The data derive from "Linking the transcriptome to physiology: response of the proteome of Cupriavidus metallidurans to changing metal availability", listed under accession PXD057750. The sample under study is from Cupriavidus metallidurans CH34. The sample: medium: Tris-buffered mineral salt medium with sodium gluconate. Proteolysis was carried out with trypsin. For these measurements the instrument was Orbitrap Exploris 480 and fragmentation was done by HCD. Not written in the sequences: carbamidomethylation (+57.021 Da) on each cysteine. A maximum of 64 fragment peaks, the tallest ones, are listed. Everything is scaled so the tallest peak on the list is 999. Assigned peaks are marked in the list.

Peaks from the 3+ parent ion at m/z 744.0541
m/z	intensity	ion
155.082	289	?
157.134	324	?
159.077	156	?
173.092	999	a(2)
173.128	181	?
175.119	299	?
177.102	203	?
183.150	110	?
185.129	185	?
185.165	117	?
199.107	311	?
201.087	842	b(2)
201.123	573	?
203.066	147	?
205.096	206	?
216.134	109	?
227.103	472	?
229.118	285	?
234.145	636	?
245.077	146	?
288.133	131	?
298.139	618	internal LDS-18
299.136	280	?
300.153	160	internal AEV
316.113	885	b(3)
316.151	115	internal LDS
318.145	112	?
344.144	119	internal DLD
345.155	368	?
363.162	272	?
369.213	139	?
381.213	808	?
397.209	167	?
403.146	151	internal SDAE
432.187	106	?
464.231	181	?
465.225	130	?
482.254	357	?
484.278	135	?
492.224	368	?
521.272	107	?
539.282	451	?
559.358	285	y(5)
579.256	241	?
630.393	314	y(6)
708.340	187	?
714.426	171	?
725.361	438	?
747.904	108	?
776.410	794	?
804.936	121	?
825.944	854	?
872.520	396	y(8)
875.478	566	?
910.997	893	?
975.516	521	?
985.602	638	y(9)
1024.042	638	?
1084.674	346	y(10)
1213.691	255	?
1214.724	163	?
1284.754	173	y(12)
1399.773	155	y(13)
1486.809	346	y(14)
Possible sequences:
1) AEDLDSLSDAEVLELAGNLKK (99%)
Calculated monoisotopic mass: 2229.1376 Da | Mass error: +1.3 ppm | Intensity explained: 31% | Cleavages seen: 10 of 20 | Protein match: DNA-directed RNA polymerase subunit beta (rpoB, Q1LI20) | Position in protein: 1174-1194 | Taxon: Cupriavidus metallidurans | Precursor neutral mass: 2229.140 Da